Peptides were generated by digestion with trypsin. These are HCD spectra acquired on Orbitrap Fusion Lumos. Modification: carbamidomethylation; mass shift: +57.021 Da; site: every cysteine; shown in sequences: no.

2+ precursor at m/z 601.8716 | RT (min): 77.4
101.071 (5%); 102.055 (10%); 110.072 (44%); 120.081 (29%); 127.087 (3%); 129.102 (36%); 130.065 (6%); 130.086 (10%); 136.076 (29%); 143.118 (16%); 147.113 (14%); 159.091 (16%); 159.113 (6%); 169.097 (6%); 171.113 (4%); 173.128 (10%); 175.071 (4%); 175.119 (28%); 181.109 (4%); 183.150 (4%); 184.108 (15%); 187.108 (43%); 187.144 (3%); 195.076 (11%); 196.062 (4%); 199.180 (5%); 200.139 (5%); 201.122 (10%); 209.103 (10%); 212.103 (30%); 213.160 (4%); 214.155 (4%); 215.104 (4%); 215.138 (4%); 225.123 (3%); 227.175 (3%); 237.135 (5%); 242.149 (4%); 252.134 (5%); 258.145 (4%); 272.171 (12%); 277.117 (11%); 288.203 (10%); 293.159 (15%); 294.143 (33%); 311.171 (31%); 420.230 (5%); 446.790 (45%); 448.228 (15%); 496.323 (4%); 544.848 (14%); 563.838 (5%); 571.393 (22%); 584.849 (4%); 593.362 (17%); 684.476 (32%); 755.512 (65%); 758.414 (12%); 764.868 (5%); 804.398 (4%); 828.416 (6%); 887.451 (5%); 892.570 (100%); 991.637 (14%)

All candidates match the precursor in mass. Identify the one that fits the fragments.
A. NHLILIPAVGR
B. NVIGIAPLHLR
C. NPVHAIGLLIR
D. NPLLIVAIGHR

Option C. Matches (b and y ions) = 2 for A, 3 for B, 13 for C and 5 for D.

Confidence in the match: 0.99
Peaks accounted for:
- 110.072: H immonium
- 143.118: int(IG-CO)
- 171.113: int(IG)
- 175.119: y1
- 181.109: int(HA-CO)
- 184.108: a2
- 195.076: b2-NH3
- 199.180: int(LL-CO)
- 209.103: int(HA)
- 212.103: b2
- 227.175: int(LL)
- 237.135: int(VH)
- 242.149: int(AIG)
- 288.203: y2
- 293.159: b3-H2O
- 294.143: b3-NH3
- 311.171: b3
- 446.790: y8^2
- 448.228: b4
- 496.323: y9^2
- 544.848: y10^2
- 571.393: y5
- 593.362: precursor-NH3^2
- 684.476: y6
- 755.512: y7
- 892.570: y8
- 991.637: y9